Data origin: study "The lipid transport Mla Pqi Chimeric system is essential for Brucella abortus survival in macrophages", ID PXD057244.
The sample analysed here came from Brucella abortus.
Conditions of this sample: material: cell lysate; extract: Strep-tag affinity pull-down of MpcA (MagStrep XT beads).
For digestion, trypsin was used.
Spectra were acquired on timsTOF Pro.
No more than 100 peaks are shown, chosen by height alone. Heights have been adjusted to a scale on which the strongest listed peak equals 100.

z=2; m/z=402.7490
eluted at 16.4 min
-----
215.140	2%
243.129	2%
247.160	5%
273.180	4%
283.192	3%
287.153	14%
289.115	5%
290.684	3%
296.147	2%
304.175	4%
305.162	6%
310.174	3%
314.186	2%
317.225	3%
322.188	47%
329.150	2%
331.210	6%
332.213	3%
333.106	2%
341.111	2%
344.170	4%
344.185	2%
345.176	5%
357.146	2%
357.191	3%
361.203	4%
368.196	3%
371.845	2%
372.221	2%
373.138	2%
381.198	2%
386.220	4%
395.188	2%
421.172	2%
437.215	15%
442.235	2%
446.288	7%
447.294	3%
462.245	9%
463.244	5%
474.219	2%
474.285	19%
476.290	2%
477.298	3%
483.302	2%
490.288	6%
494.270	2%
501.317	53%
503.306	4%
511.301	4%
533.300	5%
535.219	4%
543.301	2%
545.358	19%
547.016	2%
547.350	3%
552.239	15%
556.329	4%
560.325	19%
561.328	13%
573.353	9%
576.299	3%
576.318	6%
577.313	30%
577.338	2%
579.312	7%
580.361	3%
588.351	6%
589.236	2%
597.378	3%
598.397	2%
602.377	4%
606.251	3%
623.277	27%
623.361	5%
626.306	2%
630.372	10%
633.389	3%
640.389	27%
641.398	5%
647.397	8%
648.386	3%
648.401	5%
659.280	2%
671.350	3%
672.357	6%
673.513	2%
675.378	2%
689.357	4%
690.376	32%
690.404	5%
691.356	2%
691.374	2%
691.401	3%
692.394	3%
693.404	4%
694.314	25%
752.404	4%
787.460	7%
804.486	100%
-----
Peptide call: FRGLVGR - 90%
Modified residues: none | Molecular formula: C36H61N13O8 | Calculated mass: 803.4766 Da | Precursor error: +8.5 ppm | Matched intensity: 38% | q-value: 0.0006 | Organism: Brucella abortus
Assigned peaks: b2-NH3 at 287.153, b2 at 304.175, y3-NH3 at 314.186, y3 at 331.210, y3+i at 332.213, b3-NH3 at 344.170, b3 at 361.203, a4 at 446.288, a4+i at 447.294, b4 at 474.285, y5 at 501.317, a5 at 545.358, b5-NH3 at 556.329, b5 at 573.353, a6 at 602.377, b6 at 630.372, y6-NH3 at 640.389, precursor at 804.486